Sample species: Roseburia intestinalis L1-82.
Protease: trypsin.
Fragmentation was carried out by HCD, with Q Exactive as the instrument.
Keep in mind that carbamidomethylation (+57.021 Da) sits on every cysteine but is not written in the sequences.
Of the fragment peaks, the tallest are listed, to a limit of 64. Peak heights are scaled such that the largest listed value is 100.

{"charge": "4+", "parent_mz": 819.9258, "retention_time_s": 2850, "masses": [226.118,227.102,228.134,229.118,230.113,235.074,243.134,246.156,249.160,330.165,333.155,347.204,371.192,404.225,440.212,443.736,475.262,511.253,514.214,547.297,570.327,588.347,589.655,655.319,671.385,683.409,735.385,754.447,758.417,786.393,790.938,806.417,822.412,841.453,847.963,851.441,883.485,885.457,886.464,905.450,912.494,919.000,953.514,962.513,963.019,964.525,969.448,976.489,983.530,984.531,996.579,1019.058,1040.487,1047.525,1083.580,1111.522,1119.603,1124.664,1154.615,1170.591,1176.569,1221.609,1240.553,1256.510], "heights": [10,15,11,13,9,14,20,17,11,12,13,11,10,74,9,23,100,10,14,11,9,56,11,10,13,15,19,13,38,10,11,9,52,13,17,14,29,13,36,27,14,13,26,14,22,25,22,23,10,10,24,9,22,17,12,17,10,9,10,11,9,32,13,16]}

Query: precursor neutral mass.
3275.674 Da, obtained as 4 × (m/z − 1.00728).

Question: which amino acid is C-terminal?
R, arginine.

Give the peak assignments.
228.134 -> int. LN | 229.118 -> int. DL | 230.113 -> int. AAS | 235.074 -> int. M(+15.99)S | 243.134 -> int. EI | 246.156 -> y2 | 330.165 -> int. SLE | 347.204 -> y3 | 371.192 -> int. LQE | 404.225 -> y4 | 440.212 -> int. PDLN | 475.262 -> y5 | 511.253 -> int. PDLNA | 570.327 -> b5 | 588.347 -> y6 | 671.385 -> y7-CH4SO | 683.409 -> b6 | 735.385 -> y7 | 754.447 -> b7 | 758.417 -> y8-CH4SO | 790.938 -> b14++ | 822.412 -> y8 | 847.963 -> b15++ | 883.485 -> b8 | 905.450 -> y18++ | 919.000 -> b17++ | 953.514 -> b18-H2O++ | 962.513 -> b18++ | 963.019 -> b18++ iso1 | 969.448 -> y9 | 976.489 -> y10-CH4SO | 996.579 -> b9 | 1019.058 -> b19++ | 1040.487 -> y10 | 1047.525 -> y11-CH4SO | 1083.580 -> b20++ | 1111.522 -> y11 | 1124.664 -> b10 | 1154.615 -> b22++ | 1176.569 -> y12-CH4SO | 1240.553 -> y12

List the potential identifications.
AKLQEIAELKMPDLNAASLEAAM(+15.99)SM(+15.99)IAGTAR 99%

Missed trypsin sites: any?
Missed cleavages: 2; C-terminal to K2 and K10.

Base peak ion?
That peak, m/z 475.262, is y5: the last 5 residues (AGTAR), charge 1+.

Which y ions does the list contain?
y2, y3, y4, y5, y6, y7, y8, y9, y10, y11, y12 and y18.

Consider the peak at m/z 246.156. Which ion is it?
The peak at m/z 246.156 is y2: the last 2 residues (AR), charge 1+.